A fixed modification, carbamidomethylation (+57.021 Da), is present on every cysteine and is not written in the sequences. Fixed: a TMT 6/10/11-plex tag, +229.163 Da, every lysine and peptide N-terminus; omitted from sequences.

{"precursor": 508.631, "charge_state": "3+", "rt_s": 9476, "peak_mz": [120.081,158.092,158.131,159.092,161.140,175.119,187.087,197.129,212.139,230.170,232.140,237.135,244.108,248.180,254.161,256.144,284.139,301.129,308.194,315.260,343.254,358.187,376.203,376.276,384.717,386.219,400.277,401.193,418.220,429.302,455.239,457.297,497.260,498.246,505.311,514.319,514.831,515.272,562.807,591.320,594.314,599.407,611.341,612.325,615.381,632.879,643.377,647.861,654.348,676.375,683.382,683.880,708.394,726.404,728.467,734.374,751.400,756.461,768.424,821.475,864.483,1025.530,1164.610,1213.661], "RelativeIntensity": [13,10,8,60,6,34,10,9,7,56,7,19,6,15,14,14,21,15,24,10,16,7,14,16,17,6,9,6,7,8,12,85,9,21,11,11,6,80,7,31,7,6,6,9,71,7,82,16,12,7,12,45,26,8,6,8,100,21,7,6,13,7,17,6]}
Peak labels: y1-NH3 at 158.092, imm(W) at 159.092, y1 at 175.119, intact tag at 230.170, y2 at 232.140, internal-GW at 244.108, internal-PR at 254.161, internal-PW-CO at 256.144, internal-PW at 284.139, internal-GGW at 301.129, a1 at 315.260, b1 at 343.254, y6-NH3++ at 376.203, y6++ at 384.717, b2 at 400.277, y3-NH3 at 401.193, y3 at 418.220, a3 at 429.302, b3 at 457.297, y4-H2O at 497.260, y4-NH3 at 498.246, b7++ at 505.311, y4 at 515.272, y9++ at 562.807, y10++ at 591.320, internal-PRPWG at 594.314, a4 at 615.381, b4 at 643.377, y5-NH3 at 654.348, a5 at 728.467, y6-NH3 at 751.400, b5 at 756.461, y6 at 768.424, y7-NH3 at 864.483, y10-NH3 at 1164.610
Sequence: LGGWLPRPWGR (near certain, 99%)
Modified residues: only the fixed ones | Molecular formula: C70[13C]4H111N20[15N]O14 | Matched intensity: 73% | Bond coverage: 9 of 10 | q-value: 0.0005 | Protein match: Uncharacterized protein C6orf47 (C6orf47, O95873) | Protein's organism: Homo sapiens | Order not fixed by the main ion series: P6-R7

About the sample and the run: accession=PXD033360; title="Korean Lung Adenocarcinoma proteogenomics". The sample material stems from Homo sapiens. The proteins were cleaved with trypsin. Instrument used: Q Exactive. Fragmentation used: HCD.